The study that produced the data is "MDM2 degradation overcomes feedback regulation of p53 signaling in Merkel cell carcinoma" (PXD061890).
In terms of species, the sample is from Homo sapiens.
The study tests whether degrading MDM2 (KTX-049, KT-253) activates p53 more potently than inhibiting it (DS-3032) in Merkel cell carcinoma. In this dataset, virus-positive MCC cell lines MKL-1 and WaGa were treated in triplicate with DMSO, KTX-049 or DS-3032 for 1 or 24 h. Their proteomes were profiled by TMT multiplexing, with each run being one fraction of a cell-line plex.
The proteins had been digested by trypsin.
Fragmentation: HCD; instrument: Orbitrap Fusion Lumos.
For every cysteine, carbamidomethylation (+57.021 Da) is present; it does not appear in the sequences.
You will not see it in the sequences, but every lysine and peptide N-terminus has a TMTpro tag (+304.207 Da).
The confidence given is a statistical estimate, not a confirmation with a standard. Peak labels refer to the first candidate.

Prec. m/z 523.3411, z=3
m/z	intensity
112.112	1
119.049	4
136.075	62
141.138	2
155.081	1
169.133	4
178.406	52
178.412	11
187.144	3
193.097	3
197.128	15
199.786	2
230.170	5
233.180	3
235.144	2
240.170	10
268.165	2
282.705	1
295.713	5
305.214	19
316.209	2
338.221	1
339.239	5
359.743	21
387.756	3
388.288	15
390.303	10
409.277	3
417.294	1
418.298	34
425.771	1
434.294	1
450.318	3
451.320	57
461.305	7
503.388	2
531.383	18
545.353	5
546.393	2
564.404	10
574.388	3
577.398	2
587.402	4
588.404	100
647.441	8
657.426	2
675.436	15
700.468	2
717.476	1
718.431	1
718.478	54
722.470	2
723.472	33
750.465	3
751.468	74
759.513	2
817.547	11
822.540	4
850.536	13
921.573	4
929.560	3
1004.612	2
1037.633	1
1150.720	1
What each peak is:
  451.32 y1 +K
  564.40 y2 +L
  282.71 y2++
  647.44 y3 +T[-18.0106]
  718.48 y4 +A
  359.74 y4++
  817.55 y5 +V
  409.28 y5++
  1037.63 y7 +GY
  1150.72 y8 +L
  418.30 b1 +L
  531.38 b2 +L
  588.40 b3 +G
  751.47 b4 +Y
  850.54 b5 +V
  921.57 b6 +A
  1004.61 b7 +T[-18.0106]
  434.29 y1-NH3
  546.39 y2-H2O
  700.47 y4-H2O
  390.30 a1
  503.39 a2
  723.47 a4
  822.54 a5
  155.08 int AT[-18.0106]
  169.13 int T[-18.0106]L-CO
  197.13 int T[-18.0106]L
  268.17 int AT[-18.0106]L
  136.08 Imm-Y
  305.21 cleaved tag
Likeliest peptide: LLGYVAT[-18.0106]LK
Posterior probability: 0.90
Also possible: -
PTMs: dehydration on T7
Calculated monoisotopic mass: 1566.9994 Da
Backbone bonds with an ion: 8 of 8
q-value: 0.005
Measured neutral mass: 1567.001 Da